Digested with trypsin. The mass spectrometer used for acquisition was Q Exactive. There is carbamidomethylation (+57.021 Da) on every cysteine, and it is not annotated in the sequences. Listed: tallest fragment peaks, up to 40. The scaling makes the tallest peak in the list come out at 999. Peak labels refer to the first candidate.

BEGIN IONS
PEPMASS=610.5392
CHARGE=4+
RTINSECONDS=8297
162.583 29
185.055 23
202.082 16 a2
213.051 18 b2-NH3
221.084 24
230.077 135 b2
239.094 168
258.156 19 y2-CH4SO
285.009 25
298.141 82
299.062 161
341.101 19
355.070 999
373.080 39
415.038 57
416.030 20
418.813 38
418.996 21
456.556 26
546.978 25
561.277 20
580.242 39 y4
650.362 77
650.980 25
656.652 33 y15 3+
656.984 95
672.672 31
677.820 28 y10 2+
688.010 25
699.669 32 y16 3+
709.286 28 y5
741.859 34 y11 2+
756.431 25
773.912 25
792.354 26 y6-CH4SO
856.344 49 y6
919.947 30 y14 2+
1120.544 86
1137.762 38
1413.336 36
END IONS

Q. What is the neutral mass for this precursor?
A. Take the m/z, subtract 1.00728, multiply what remains by 4, and you get 2438.128 Da.

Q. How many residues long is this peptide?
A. A total of 19 residues.

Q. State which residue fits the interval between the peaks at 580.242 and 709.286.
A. Delta = 129.044; match: glutamate (E) (residue mass 129.043).

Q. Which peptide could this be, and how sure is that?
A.
1. DNIEEDLQKLQEKFEEEM(ox)R | 99%